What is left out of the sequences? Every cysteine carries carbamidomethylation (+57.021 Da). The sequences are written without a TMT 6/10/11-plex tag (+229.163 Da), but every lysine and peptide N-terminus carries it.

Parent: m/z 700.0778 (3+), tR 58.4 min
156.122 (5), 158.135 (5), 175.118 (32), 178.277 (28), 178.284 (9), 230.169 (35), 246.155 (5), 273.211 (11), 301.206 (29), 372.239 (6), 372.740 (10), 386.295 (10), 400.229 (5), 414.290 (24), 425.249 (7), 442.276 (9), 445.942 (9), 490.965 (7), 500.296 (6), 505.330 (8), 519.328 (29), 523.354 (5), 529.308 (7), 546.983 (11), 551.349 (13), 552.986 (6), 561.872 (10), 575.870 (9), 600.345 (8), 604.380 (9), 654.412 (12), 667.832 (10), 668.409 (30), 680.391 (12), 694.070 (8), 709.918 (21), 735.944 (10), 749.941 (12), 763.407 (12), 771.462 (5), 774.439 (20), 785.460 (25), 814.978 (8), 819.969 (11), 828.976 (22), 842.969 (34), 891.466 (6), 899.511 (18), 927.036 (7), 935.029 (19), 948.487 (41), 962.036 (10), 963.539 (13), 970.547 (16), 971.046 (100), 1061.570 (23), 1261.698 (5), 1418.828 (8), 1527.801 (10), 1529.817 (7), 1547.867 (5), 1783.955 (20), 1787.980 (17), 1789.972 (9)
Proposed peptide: AIHEKLGQYASPVAR
How sure: very strong
PTMs: only the fixed ones
Theoretical neutral mass: 2097.2101 Da
Share of listed intensity explained: 58%
Bond coverage: 13 of 14
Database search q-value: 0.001
Residues the ladder does not order: P12-V13
Peak identities:
175.118 y1
246.155 y2
442.276 y4
529.308 y5
600.345 y6
763.407 y7
891.466 y8
948.487 y9
1061.570 y10
1418.828 y11
709.918 y11++
1547.867 y12
774.439 y12++
842.969 y13++
899.511 y14++
301.206 b1
414.290 b2
551.349 b3
680.391 b4
519.328 b5++
575.870 b6++
604.380 b7++
668.409 b8++
749.941 b9++
785.460 b10++
828.976 b11++
927.036 b13++
425.249 y4-NH3
819.969 b11-H2O++
273.211 a1
386.295 a2
523.354 a3
694.070 parent-H2O+++
230.169 intact tag

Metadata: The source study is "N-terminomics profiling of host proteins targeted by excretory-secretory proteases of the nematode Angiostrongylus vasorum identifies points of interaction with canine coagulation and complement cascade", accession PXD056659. Species listed for the study: Canis lupus familiaris and Angiostrongylus vasorum. Experimental condition: material: plasma (citrate); health: healthy; tmt channels: Angiostrongylus vasorum ESP-treated and PBS control, 5 dogs each; extract: post-polymer N-terminal peptides (TAILS). Cleaved with trypsin. Mass spectrometer Orbitrap Fusion Lumos, fragmentation HCD.